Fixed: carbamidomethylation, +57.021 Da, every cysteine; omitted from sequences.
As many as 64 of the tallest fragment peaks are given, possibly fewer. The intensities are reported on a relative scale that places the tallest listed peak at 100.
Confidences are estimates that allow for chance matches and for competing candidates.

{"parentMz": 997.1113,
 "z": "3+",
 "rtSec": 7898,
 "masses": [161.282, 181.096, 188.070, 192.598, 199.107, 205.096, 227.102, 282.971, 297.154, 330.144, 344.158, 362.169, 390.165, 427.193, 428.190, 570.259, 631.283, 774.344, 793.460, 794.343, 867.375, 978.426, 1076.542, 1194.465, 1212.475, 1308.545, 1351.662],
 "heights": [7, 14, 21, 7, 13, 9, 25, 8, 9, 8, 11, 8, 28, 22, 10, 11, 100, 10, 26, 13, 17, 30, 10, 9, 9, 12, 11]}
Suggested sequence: EAQYNNFSGNSLPEYPTVPSYPGSGQW - 0.60
Measured neutral mass: 2988.312 Da
Marked peaks: [(631.28, "y6"), (978.43, "y9"), (390.17, "int. PEY"), (227.10, "int. PE"), (427.19, "int. PGSGQ"), (867.38, "b7"), (181.10, "int. PT-H2O"), (199.11, "int. PT"), (794.34, "y7"), (1308.55, "b12-NH3"), (344.16, "int. YPT-H2O"), (1194.47, "b11-H2O"), (1212.48, "b11"), (205.10, "y1"), (362.17, "int. YPT")]

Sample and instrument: The sample derives from Homo sapiens. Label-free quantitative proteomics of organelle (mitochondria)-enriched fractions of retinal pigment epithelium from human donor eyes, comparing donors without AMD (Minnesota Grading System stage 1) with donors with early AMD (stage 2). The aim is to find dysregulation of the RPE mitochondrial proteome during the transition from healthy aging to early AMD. Cleavage enzyme: trypsin. The instrument used was Orbitrap Fusion Lumos.